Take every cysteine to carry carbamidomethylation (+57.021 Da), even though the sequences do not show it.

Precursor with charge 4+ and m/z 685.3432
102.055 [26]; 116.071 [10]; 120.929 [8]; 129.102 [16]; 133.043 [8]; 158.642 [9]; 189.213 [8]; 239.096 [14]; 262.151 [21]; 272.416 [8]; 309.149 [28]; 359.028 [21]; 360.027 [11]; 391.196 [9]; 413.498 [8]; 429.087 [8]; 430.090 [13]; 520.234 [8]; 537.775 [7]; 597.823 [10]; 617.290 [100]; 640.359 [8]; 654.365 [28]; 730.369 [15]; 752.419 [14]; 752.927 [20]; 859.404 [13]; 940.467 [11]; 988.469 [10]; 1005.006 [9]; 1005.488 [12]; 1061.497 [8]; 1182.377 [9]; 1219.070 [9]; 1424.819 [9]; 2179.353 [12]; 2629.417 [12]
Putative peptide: KVEM(ox)LKPHSQIPVSCEELPEESR
Chance of being right: 98%
Other candidates: none
PTMs: oxidation on M4
Monoisotopic mass: 2737.3415 Da
Explained intensity: 61%
Cleavages seen: 11 of 22
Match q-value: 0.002
Assignments:
immonium E 102.055
immonium C(cam) 133.043
y2+ 262.151
y5++ 309.149
y3+ 391.196
y4+ 520.234
b10++ 597.823
y5+ 617.290
b11++ 654.365
y6+ 730.369
b13++ 752.419
b13++ 13C 752.927
y7+ 859.404
b16++ 940.467
y8+ 988.469
b17++ 1005.006
y18++ 1061.497

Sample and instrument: The origin of the sample is Homo sapiens. Digestion enzyme: trypsin. Which instrument and fragmentation? Q Exactive HF and HCD.